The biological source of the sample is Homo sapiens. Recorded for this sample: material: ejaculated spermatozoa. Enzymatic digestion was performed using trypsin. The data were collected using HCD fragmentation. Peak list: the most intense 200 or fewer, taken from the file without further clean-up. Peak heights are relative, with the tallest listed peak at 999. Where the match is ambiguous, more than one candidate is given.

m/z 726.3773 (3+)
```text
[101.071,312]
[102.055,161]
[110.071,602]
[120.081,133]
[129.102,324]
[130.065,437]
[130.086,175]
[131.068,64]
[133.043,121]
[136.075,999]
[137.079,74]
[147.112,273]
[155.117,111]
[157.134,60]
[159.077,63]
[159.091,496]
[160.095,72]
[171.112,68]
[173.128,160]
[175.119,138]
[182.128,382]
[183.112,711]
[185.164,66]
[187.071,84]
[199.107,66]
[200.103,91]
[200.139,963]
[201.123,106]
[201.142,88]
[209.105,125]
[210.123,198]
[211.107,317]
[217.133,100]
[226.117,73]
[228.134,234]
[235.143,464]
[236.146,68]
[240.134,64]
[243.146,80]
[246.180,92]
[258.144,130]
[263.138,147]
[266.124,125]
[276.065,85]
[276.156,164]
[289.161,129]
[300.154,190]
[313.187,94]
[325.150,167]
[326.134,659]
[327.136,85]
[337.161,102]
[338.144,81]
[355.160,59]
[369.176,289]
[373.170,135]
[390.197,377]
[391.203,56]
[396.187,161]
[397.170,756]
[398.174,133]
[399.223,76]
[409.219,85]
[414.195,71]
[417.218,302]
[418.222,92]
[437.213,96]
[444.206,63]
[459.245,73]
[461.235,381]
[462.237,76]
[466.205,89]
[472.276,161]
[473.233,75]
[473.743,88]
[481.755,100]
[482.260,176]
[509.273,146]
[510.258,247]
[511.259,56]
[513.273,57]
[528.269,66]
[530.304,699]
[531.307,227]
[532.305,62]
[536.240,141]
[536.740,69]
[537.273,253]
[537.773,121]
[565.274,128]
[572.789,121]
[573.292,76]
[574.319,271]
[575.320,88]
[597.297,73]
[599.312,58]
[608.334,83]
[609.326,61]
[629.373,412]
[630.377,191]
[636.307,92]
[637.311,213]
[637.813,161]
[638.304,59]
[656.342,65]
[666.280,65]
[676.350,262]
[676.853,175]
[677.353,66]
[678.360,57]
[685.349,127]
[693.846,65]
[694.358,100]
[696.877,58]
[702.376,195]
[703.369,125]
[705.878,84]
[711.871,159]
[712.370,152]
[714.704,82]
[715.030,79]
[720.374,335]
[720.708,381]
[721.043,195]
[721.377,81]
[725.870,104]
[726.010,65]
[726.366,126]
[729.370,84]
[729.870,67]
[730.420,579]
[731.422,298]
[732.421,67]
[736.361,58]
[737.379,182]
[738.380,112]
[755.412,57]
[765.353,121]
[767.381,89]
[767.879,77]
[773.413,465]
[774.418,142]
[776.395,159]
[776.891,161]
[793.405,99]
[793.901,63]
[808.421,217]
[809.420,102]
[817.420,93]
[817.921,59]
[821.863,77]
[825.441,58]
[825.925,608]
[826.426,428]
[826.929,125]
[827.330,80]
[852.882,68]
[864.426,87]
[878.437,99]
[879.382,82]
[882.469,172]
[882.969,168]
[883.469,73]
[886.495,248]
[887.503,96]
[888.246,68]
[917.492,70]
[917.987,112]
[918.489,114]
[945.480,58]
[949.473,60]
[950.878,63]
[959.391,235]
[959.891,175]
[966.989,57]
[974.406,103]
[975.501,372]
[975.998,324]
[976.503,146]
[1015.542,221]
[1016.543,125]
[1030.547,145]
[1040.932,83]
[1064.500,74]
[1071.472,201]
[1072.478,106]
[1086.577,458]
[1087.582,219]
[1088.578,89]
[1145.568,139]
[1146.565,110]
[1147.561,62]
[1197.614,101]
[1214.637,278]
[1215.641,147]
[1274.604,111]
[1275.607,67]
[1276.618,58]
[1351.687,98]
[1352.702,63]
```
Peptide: QVDAIVEAHQAEIAQLANEK (prob. 0.99)
Modifications: none | Precursor mass error: -1.1 ppm | Matched intensity: 59% | Bond coverage: 18 of 19 | Order taken from the database: Q1-V2
What each peak is: 101.071 is a1, 102.055 is imm. E, 110.071 is imm. H, 129.102 is y1-H2O, 130.086 is y1-NH3, 147.112 is y1, 159.077 is internal DA-CO, 187.071 is internal DA, 200.103 is internal QA, 200.139 is a2, 201.142 is a2 isotope, 210.123 is b2-H2O, 211.107 is b2-NH3, 228.134 is b2, 258.144 is y2-H2O, 266.124 is internal HQ, 276.156 is y2, 300.154 is internal DAI, 313.187 is internal IAQ, 325.150 is b3-H2O, 326.134 is b3-NH3, 327.136 is b3-NH3 isotope, 337.161 is internal AHQ, 338.144 is internal EAH, 373.170 is y3-NH3, 390.197 is y3, 391.203 is y3 isotope, 396.187 is b4-H2O, 397.170 is b4-NH3, 398.174 is b4-NH3 isotope, 399.223 is internal VDAI, 414.195 is b4, 437.213 is internal VEAH, 444.206 is y4-NH3, 461.235 is y4, 462.237 is y4 isotope, 466.205 is internal EAHQ, 509.273 is b5-H2O, 510.258 is b5-NH3, 511.259 is b5-NH3 isotope, 537.273 is b10-H2O++, 537.773 is b10-H2O++ isotope, 572.789 is b11-H2O++, 573.292 is b11-H2O++ isotope, 574.319 is y5, 575.320 is y5 isotope, 599.312 is y11-NH3++, 608.334 is b6-H2O, 609.326 is b6-NH3, 637.311 is b12-H2O++, 637.813 is b12-H2O++ isotope, 676.350 is y12++, 676.853 is y12++ isotope, 677.353 is y12++ 2nd isotope, 685.349 is y6-NH3, 693.846 is b13-H2O++, 702.376 is y6, 711.871 is y13++, 712.370 is y13++ isotope, 720.374 is parent-H2O+++, 720.708 is parent-H2O+++ isotope, 721.043 is parent-H2O+++ 2nd isotope, 721.377 is parent-H2O+++ 3rd isotope, 729.370 is b14-H2O++, 729.870 is b14-H2O++ isotope, 737.379 is b7-H2O, 738.380 is b7-H2O isotope, 755.412 is y7-H2O, 767.381 is y14-H2O++, 767.879 is y14-H2O++ isotope, 773.413 is y7, 774.418 is y7 isotope, 776.395 is y14++, 776.891 is y14++ isotope, 793.405 is b15-H2O++, 793.901 is b15-H2O++ isotope, 808.421 is b8-H2O, 809.420 is b8-H2O isotope, 817.420 is y15-NH3++, 817.921 is y15-NH3++ isotope, 825.925 is y15++, 826.426 is y15++ isotope, 826.929 is y15++ 2nd isotope, 882.469 is y16++, 882.969 is y16++ isotope, 883.469 is y16++ 2nd isotope, 886.495 is y8, 887.503 is y8 isotope, 917.987 is y17++, 918.489 is y17++ isotope, 945.480 is b9-H2O, 966.989 is y18-NH3++, 975.501 is y18++, 975.998 is y18++ isotope, 976.503 is y18++ 2nd isotope, 1015.542 is y9, 1016.543 is y9 isotope, 1086.577 is y10, 1087.582 is y10 isotope, 1088.578 is y10 2nd isotope, 1145.568 is b11-NH3, 1146.565 is b11-NH3 isotope, 1147.561 is b11-NH3 2nd isotope, 1197.614 is y11-NH3, 1214.637 is y11, 1215.641 is y11 isotope, 1274.604 is b12-NH3, 1275.607 is b12-NH3 isotope, 1276.618 is b12-NH3 2nd isotope, 1351.687 is y12